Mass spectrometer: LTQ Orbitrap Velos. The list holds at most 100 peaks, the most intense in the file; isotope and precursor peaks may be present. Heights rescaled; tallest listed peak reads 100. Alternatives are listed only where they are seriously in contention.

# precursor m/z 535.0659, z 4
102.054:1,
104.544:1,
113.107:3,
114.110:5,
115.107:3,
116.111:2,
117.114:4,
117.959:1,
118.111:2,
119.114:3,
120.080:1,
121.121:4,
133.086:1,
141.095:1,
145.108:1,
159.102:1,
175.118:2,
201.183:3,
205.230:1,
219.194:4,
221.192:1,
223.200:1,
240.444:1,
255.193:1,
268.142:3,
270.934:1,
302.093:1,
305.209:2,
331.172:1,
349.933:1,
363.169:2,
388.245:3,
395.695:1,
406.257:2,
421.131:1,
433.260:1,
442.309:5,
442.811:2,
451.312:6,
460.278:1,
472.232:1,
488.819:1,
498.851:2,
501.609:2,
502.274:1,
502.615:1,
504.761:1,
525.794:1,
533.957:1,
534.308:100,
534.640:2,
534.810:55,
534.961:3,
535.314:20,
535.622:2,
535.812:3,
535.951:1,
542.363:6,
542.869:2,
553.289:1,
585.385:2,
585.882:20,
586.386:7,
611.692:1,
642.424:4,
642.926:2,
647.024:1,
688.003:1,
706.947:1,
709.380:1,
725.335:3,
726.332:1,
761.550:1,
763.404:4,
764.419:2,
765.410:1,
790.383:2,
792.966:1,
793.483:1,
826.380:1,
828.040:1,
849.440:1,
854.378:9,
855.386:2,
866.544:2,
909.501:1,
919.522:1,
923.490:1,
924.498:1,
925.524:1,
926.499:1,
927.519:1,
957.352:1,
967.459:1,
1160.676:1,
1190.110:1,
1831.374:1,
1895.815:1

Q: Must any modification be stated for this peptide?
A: Yes, modified as follows: an iTRAQ 8-plex tag on the N-terminus, oxidation on M2, an iTRAQ 8-plex tag on K10 and an iTRAQ 8-plex tag on K11.

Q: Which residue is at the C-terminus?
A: K, lysine.

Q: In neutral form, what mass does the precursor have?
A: The calculation (m/z − 1.00728) × 4 returns 2136.234 Da.

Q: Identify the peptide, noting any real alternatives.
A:
1. [iTRAQ8plex]-TM[Oxidation]GDEISSLK[iTRAQ8plex]K[iTRAQ8plex] - 99%

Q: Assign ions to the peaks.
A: 102.054: imm E; 113.107: reporter ion; 114.110: reporter ion; 115.107: reporter ion; 116.111: reporter ion; 117.114: reporter ion; 118.111: reporter ion; 119.114: reporter ion; 121.121: reporter ion; 302.093: internal GDE; 305.209: tag ion; 406.257: b1; 442.309: y2^2; 442.811: y2^2+i; 451.312: y1; 498.851: y3^2; 542.363: y4^2; 542.869: y4^2+i; 553.289: b2; 585.882: y5^2; 586.386: y5^2+i; 642.424: y6^2; 642.926: y6^2+i; 706.947: y7^2; 725.335: b4; 726.332: b4+i; 790.383: b5-64; 792.966: y9^2; 826.380: a5; 854.378: b5; 855.386: b5+i; 967.459: b6

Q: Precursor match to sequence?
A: The expected m/z is 535.0630, making the error +5.4 ppm.

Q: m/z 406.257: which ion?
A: It is b1 at m/z 406.257: the first residue (T), charge 1+.